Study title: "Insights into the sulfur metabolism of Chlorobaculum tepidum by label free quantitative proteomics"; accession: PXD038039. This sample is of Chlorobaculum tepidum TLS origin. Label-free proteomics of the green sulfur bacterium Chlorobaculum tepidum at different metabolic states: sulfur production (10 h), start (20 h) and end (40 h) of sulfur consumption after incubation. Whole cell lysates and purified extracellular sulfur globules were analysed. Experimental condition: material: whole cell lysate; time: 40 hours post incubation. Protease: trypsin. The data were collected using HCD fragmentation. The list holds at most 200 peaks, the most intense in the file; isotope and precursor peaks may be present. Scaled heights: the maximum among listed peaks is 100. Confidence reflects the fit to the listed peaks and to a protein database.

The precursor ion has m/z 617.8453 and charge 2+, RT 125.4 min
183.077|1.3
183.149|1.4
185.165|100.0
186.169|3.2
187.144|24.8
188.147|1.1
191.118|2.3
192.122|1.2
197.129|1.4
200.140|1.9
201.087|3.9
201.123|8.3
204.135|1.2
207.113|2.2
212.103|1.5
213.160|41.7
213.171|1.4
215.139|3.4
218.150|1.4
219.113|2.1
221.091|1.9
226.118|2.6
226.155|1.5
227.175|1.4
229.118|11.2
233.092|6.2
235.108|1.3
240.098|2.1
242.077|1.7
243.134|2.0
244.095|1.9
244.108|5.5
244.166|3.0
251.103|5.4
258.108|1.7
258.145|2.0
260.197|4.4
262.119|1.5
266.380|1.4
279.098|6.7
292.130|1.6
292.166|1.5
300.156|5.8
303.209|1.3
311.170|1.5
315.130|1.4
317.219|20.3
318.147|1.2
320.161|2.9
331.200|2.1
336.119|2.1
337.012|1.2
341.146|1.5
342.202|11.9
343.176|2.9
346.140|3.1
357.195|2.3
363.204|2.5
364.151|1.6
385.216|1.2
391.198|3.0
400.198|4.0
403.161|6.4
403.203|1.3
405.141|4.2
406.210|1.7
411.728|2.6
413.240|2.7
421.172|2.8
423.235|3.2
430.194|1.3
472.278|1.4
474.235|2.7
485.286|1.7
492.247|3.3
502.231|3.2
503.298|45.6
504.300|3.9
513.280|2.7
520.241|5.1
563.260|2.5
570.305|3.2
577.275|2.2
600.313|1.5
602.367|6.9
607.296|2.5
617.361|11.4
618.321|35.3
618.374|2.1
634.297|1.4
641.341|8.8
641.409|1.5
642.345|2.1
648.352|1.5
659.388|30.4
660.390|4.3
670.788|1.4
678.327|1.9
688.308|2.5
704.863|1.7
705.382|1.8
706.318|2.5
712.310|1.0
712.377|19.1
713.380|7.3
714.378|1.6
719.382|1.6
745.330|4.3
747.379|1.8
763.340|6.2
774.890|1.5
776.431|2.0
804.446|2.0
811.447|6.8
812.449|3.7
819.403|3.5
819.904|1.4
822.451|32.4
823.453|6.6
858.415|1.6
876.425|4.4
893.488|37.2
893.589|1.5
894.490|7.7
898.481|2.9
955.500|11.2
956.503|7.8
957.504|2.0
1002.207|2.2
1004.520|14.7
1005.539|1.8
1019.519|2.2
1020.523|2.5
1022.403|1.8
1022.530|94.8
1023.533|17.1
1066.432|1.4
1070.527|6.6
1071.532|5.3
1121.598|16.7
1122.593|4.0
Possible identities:
- IVEAYGVWGLK: 0.99
PTMs: none
Elemental formula: C60H91N13O15
Error: +0.2 ppm
Share of listed intensity explained: 62%
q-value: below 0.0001
Protein: thioredoxin-dependent peroxiredoxin (bcp-1, Q8KEM5)
Location: 99-109
Taxon: Chlorobaculum tepidum
Observed mass: 1233.676 Da
Assigned peaks: [(185.165, "a2"), (1022.530, "y9"), (503.298, "y4"), (213.160, "b2"), (893.488, "y8"), (822.451, "y7"), (659.388, "y6"), (317.219, "y3"), (1023.533, "y9 iso1"), (1121.598, "y10"), (1004.520, "y9-H2O"), (342.202, "b3"), (229.118, "int VE"), (201.123, "int VE-CO"), (894.490, "y8 iso1"), (602.367, "y5"), (823.453, "y7 iso1"), (300.156, "int VEA"), (244.108, "int WG"), (260.197, "y2"), (660.390, "y6 iso1"), (400.198, "int GVWG"), (1122.593, "y10 iso1"), (504.300, "y4 iso1"), (201.087, "int EA"), (186.169, "a2 iso1"), (346.140, "int EAY-H2O"), (391.198, "int AYGV"), (343.176, "int GVW"), (320.161, "int YGV"), (421.172, "int EAYG"), (413.240, "b4"), (411.728, "y7++"), (207.113, "int AY-CO"), (221.091, "int YG"), (485.286, "y4-H2O"), (292.130, "int AYG"), (364.151, "int EAY"), (235.108, "int AY"), (183.077, "int EA-H2O")]